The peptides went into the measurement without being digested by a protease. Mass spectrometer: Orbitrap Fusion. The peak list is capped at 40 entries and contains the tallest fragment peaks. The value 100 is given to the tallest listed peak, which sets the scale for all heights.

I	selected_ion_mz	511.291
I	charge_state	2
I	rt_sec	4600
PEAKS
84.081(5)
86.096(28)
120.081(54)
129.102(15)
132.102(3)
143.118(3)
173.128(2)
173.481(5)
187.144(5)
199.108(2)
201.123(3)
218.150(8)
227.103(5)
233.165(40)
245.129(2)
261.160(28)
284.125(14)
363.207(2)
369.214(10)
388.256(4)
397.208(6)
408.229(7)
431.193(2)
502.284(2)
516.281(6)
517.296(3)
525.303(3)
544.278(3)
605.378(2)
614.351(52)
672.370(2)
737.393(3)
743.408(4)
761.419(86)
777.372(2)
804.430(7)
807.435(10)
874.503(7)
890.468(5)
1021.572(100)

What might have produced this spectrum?
#1 FLFPEGIKA [99%]

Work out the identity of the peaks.
y2+ 218.15 | y4+ 388.26 | y5+ 517.30 | y6+ 614.35 | y7+ 761.42 | y8+ 874.50 | b2+ 261.16 | b3+ 408.23 | b7+ 804.43 | y2-NH3+ 201.12 | y7-H2O+ 743.41 | a2+ 233.17 | prec-H2O++ 502.28 | prec+ 1021.57 | internal PE-CO 199.11 | internal PE 227.10 | internal FP 245.13 | internal PEG 284.13 | internal PEGI 397.21 | internal FPEG 431.19 | internal PEGIK 525.30 | imm. K-NH3 84.08 | imm. L/I 86.10 | imm. F 120.08

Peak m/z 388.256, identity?
The peak at m/z 388.256 belongs to y4+, i.e. the last 4 residues (GIKA), charge 1+.

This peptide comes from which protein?
Mitochondrial 10-formyltetrahydrofolate dehydrogenase (ALDH1L2, Q3SY69), residues 189 to 197.

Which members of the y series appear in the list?
y2, y4, y5, y6, y7 and y8.